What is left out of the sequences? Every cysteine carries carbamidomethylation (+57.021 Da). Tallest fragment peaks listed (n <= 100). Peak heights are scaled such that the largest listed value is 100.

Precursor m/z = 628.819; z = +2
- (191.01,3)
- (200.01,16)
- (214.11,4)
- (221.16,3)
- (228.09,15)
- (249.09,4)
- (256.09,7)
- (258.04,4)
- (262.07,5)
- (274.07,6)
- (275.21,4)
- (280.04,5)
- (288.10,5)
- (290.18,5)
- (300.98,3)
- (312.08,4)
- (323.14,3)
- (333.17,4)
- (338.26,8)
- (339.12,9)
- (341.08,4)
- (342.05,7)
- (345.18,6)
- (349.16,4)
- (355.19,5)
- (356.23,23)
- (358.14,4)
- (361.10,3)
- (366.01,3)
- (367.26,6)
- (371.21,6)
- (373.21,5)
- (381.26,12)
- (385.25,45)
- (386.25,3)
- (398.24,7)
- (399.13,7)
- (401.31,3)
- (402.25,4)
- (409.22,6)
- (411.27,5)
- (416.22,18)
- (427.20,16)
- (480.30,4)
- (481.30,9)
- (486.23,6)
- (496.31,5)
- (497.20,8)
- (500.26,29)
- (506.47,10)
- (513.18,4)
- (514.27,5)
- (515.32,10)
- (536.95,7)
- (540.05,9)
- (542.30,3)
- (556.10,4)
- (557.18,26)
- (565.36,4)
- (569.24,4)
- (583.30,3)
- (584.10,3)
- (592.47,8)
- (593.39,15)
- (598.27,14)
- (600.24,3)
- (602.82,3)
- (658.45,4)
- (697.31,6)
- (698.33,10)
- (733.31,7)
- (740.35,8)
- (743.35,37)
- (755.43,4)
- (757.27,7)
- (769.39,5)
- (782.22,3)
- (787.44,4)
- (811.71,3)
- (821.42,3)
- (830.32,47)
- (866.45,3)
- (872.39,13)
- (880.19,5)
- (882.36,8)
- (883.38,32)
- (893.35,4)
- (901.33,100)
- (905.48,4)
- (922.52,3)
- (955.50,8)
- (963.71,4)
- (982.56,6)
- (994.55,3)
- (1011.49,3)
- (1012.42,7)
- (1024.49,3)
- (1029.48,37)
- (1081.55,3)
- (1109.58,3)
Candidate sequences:
1) NLQASNEDPIR | confident
Mods: none | Neutral mass: 1255.623 Da
Peak annotations:
288.10  y(2)
385.25  y(3)
500.26  y(4)
743.35  y(6)
830.32  y(7)
901.33  y(8)
1029.48  y(9)
515.32  y(9)++
228.09  b(2)
356.23  b(3)
427.20  b(4)
514.27  b(5)
757.27  b(7)
872.39  b(8)
367.26  y(3)-H2O
883.38  y(8)-H2O
1011.49  y(9)-H2O
1012.42  y(9)-NH3
506.47  y(9)-H2O++
338.26  b(3)-H2O
339.12  b(3)-NH3
409.22  b(4)-H2O
496.31  b(5)-H2O
497.20  b(5)-NH3
740.35  b(7)-NH3
200.01  a(2)
386.25  y(3) isotope

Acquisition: Organism: Leishmania donovani. Enzymatic digestion was performed using trypsin. The instrument was LTQ Orbitrap Velos. Expect fragment mass errors of up to 0.5 m/z.